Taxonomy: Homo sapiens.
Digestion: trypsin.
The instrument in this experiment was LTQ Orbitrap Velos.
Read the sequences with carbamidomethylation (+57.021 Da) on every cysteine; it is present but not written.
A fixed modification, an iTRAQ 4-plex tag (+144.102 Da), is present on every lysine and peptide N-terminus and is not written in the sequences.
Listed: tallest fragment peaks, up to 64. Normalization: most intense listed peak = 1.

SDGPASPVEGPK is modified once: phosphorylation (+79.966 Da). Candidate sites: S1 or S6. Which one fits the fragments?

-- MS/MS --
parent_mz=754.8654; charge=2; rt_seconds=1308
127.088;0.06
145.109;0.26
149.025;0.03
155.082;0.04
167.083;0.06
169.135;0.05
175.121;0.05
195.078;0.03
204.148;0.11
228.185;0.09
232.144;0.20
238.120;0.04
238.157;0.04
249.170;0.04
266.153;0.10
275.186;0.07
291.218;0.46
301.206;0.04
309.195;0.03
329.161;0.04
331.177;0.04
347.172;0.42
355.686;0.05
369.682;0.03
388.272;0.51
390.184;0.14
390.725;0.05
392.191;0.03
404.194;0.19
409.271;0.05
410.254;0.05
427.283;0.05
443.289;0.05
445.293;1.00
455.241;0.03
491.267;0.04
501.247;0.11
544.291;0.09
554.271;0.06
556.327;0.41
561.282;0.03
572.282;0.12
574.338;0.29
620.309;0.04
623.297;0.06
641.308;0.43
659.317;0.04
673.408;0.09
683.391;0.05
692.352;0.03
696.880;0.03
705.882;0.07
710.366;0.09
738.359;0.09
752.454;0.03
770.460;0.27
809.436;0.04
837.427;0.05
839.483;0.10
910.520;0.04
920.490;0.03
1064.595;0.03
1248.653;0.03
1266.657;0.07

The site is S6, and the peptide is written SDGPAS[Phospho]PVEGPK. S6 fits b1 at 232.144, b2 at 347.172 and b3 at 404.194; the alternative, S1, fails to.

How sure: 99%
Annotated peaks:
127.088,internal-GP-CO
155.082,internal-GP
204.148,a1
232.144,b1
291.218,y1
329.161,b2-H2O
347.172,b2
388.272,y2
404.194,b3
427.283,y3-H2O
445.293,y3
501.247,b4
544.291,a5
554.271,b5-H2O
556.327,y4-H2O
572.282,b5
574.338,y4
641.308,b6-H3PO4
673.408,y5
705.882,parent-H3PO4²⁺
738.359,b7-H3PO4
752.454,y6-H2O
770.460,y6
837.427,b8-H3PO4
839.483,y7-H3PO4
910.520,y8-H3PO4
1064.595,y10-H3PO4